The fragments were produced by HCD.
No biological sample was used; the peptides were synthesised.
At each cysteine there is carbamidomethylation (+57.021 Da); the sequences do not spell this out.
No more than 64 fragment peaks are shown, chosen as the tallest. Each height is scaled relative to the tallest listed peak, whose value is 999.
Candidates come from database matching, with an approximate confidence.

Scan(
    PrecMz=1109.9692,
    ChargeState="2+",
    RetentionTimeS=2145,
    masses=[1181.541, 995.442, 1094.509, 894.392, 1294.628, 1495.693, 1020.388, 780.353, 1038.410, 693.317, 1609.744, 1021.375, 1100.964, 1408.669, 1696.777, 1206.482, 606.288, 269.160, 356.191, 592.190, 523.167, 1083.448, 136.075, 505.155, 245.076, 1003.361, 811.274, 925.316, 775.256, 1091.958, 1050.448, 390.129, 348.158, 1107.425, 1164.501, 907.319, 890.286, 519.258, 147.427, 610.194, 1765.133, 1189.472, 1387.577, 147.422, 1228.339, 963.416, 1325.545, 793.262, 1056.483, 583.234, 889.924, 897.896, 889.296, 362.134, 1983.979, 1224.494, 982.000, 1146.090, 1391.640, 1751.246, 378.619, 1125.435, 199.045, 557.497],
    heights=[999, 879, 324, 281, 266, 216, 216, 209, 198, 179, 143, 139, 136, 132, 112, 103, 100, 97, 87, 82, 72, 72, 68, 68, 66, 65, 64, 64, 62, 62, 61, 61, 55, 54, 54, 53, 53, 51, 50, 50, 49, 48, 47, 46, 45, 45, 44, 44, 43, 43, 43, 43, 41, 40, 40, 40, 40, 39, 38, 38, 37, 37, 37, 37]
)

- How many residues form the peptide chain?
  20 amino acid residues.

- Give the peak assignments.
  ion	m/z
y(2)	269.16
y(3)	356.19
y(4)	519.26
y(5)	606.29
y(6)	693.32
y(7)	780.35
y(8)	894.39
y(9)	995.44
y(10)	1094.51
y(11)	1181.54
y(12)	1294.63
y(13)	1408.67
y(14)	1495.69
y(15)	1609.74
y(16)	1696.78
b(2)	245.08
b(4)	523.17
b(5)	610.19
b(7)	811.27
b(8)	925.32
b(9)	1038.41
b(10)	1125.44
b(11)	1224.49
b(12)	1325.55
y(13)-NH3	1391.64
y(17)-NH3(2+)	897.90
b(3)-H2O	390.13
b(4)-H2O	505.16
b(5)-H2O	592.19
b(7)-H2O	793.26
b(9)-H2O	1020.39
b(9)-NH3	1021.38
b(10)-H2O	1107.43
b(11)-H2O	1206.48
parent-H2O(2+)	1100.96
Y immonium	136.08

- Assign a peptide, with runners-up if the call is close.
  EDYDSNSNLSVTNSSSYSHI (0.99)

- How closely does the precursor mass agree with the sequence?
  With a calculated m/z of 1109.9722, the error comes to -2.7 ppm.

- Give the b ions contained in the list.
  b2, b4, b5, b7, b8, b9, b10, b11 and b12.